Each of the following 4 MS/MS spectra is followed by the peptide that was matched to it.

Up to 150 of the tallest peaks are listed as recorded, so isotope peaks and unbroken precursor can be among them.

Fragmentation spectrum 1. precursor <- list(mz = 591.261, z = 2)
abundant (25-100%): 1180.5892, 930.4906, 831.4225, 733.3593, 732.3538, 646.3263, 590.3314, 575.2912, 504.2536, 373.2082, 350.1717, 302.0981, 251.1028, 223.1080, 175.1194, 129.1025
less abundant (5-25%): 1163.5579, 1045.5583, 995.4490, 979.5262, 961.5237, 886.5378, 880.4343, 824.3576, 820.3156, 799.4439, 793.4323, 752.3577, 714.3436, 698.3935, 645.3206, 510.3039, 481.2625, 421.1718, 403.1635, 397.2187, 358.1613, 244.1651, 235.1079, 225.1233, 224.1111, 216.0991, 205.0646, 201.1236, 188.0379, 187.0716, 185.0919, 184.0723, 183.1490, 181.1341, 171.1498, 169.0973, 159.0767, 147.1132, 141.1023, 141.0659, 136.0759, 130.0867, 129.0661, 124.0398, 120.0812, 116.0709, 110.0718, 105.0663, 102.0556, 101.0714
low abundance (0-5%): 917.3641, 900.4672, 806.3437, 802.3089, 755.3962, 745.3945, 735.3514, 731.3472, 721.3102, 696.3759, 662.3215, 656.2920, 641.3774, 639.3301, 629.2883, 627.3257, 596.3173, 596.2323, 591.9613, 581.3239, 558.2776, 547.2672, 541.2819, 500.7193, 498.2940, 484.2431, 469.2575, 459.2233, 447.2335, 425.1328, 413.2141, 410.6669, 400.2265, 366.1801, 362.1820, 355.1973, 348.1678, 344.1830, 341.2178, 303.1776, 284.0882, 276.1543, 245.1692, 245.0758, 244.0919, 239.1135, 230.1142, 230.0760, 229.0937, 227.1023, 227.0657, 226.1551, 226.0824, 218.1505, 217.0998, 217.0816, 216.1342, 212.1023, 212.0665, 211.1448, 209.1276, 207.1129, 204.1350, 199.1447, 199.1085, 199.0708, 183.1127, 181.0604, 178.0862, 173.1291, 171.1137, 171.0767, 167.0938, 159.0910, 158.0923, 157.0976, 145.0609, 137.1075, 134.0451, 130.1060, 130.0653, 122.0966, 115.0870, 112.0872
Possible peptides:
  GEDFSAAGGSGAR (prob. 0.99)
Calculated monoisotopic mass: 1180.5109 Da
Observed mass: 1180.507 Da
Order not fixed by the main ion series: G1-E2, G9-S10, G11-A12
Annotation: immonium E at 102.06 | immonium R-NH3 at 112.09 | immonium F at 120.08 | y1-NH3 at 158.09 | a2 at 159.08 | y1 at 175.12 | b2 at 187.07 | int(SAA-H2O) at 212.10 | int(SGA) at 216.10 | int(SGA) 13C at 217.10 | int(SAA) at 230.11 | b3-H2O at 284.09 | b3 at 302.10 | y3 at 303.18 | int(DFSA) at 421.17 | y5 at 447.23 | y6 at 504.25 | y7 at 575.29 | y8 at 646.33 | y9 at 733.36 | y10 at 880.43 | y11 at 995.45

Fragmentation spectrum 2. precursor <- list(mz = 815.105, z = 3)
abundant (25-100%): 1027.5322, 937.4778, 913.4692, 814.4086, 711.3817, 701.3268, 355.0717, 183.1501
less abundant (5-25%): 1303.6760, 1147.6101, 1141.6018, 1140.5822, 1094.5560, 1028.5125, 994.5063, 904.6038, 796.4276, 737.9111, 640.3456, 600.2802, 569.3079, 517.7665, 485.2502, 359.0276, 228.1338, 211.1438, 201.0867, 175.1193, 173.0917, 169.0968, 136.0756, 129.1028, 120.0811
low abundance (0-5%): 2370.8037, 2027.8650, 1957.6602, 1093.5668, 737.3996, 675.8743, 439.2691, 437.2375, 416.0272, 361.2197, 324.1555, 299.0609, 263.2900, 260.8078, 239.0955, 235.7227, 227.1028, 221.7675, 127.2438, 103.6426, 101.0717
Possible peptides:
  GVPPQFVAAPEPIINVITDFYR (prob. 0.90)
Calculated monoisotopic mass: 2442.2947 Da
Observed mass: 2442.293 Da
Order not fixed by the main ion series: G1-A8, A9-E11, P12-I13, V16-I17, F20-Y21
Annotation: immonium Q at 101.07 | immonium F at 120.08 | a2 at 129.10 | immonium Y at 136.08 | y1 at 175.12 | int(PEP) at 324.16 | int(PEPI) at 437.24 | y3 at 485.25 | int(PPQFV) at 569.31 | y4 at 600.28 | int(PPQFVA) at 640.35 | y11 2+ at 675.87 | y5 at 701.33 | b8 at 796.43 | y7 at 913.47 | y8 at 1027.53 | b11 at 1093.57 | y9 at 1140.58

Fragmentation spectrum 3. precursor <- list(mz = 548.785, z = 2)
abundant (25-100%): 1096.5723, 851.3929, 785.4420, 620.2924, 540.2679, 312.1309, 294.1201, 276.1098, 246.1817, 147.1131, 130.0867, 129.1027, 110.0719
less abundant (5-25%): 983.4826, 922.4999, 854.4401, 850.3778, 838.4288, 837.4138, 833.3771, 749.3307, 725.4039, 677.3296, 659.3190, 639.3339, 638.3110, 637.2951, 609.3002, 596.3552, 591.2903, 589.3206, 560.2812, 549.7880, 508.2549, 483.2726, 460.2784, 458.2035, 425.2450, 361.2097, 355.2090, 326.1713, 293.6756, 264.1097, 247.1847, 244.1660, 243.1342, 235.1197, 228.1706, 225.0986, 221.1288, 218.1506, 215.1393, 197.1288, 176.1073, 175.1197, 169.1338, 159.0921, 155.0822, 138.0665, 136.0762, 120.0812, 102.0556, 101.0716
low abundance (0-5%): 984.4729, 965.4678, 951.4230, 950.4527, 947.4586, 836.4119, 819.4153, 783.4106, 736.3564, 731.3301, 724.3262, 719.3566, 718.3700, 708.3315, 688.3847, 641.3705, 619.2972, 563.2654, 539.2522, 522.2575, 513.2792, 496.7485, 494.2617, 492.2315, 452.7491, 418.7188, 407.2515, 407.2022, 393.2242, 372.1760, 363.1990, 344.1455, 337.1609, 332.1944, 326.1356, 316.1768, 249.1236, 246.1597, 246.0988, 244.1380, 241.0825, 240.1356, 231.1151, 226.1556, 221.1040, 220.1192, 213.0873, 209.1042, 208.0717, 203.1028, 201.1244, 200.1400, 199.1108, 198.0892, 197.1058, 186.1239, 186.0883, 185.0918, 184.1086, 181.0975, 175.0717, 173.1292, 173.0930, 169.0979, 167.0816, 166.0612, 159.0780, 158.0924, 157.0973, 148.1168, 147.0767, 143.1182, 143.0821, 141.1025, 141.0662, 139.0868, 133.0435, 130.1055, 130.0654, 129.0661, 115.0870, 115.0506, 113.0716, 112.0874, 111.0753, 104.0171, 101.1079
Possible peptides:
  SSHPVEVDVK (prob. 0.99)
Calculated monoisotopic mass: 1095.5560 Da
Observed mass: 1095.555 Da
Order not fixed by the main ion series: none
Annotation: immonium K at 101.11 | immonium E at 102.06 | immonium H at 110.07 | immonium H 13C at 111.08 | y1-H2O at 129.10 | y1-NH3 at 130.09 | y1-H2O 13C at 130.11 | a2 at 147.08 | y1 at 147.11 | y1 13C at 148.12 | int(PV-CO) at 169.13 | b2 at 175.07 | int(SH-CO) at 197.11 | int(PV) at 197.13 | int(SH) at 225.10 | y2-H2O at 228.17 | int(HP) at 235.12 | y2 at 246.18 | y2 13C at 247.18 | b3-H2O at 294.12 | b3 at 312.13 | int(EVD-H2O) at 326.14 | int(PVE) at 326.17 | int(EVD) at 344.15 | y3 at 361.21 | y7 2+ at 393.22 | y8-H2O 2+ at 452.75 | y4 at 460.28 | b5 at 508.25 | p-NH3 2+ at 540.27 | y5 at 589.32 | a6 at 609.30 | b6 at 637.30 | int(PVEVDV) at 639.33 | y6 at 688.38 | y7 at 785.44 | b8-H2O at 833.38 | b8 at 851.39 | y8 at 922.50 | b9 at 950.45 | p at 1096.57

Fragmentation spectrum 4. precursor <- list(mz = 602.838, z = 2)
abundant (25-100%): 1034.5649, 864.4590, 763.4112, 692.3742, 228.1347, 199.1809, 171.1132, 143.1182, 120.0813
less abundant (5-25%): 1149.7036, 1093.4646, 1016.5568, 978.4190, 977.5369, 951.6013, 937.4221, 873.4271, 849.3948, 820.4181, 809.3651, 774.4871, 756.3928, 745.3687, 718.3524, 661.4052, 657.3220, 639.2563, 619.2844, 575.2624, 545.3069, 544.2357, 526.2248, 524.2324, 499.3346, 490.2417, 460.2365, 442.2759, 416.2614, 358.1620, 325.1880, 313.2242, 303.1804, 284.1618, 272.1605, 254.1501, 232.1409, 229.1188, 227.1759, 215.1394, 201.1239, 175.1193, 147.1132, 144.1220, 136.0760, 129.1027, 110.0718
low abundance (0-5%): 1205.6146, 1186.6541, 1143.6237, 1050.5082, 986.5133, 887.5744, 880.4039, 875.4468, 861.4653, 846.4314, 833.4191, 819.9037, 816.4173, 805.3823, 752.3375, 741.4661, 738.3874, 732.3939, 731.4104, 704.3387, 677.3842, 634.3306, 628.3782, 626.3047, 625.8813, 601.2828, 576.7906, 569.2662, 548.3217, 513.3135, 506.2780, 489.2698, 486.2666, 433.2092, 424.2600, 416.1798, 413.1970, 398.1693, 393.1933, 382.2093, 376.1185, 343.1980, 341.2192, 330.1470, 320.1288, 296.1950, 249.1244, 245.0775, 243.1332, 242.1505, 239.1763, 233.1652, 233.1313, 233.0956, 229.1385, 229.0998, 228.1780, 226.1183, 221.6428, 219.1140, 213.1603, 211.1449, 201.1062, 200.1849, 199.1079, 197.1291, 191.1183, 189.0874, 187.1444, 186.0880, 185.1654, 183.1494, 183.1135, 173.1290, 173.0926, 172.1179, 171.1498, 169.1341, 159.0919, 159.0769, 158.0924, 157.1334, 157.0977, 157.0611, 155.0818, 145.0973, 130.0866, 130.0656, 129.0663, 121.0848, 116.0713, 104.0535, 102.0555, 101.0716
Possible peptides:
  AVGLTAFELAGR (prob. 0.99)
Calculated monoisotopic mass: 1203.6612 Da
Observed mass: 1203.661 Da
Order not fixed by the main ion series: A1-V2
Annotation: int(AG-CO) at 101.07 | immonium E at 102.06 | immonium F at 120.08 | immonium F 13C at 121.08 | int(AG) at 129.07 | int(VG-CO) at 129.10 | a2 at 143.12 | a2 13C at 144.12 | int(TA-CO) at 145.10 | int(TA-H2O) at 155.08 | int(VG) at 157.10 | y1-NH3 at 158.09 | b2 at 171.11 | b2 13C at 172.12 | int(TA) at 173.09 | y1 at 175.12 | int(LT-CO) at 187.14 | int(AF-CO) at 191.12 | int(LT-H2O) at 197.13 | int(LT) at 215.14 | int(AF) at 219.11 | b3 at 228.13 | y2 at 232.14 | int(LAG) at 242.15 | int(EL) at 243.13 | int(GLT-H2O) at 254.15 | int(GLT) at 272.16 | y3 at 303.18 | a4 at 313.22 | b4 at 341.22 | int(GLTA) at 343.20 | y7 2+ at 382.21 | y4 at 416.26 | b5-H2O at 424.26 | y5 at 545.31 | y6 at 692.37 | y7 at 763.41 | y8 at 864.46 | y9 at 977.54 | y10-H2O at 1016.56 | y10 at 1034.56

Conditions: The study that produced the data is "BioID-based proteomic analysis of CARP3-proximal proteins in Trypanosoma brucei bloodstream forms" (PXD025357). Organism: Trypanosoma brucei. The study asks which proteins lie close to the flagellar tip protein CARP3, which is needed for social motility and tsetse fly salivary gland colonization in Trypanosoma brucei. The proteins were cleaved with trypsin. Instrument = Q Exactive. The software merged each recognised isotope cluster into one peak at charge 1.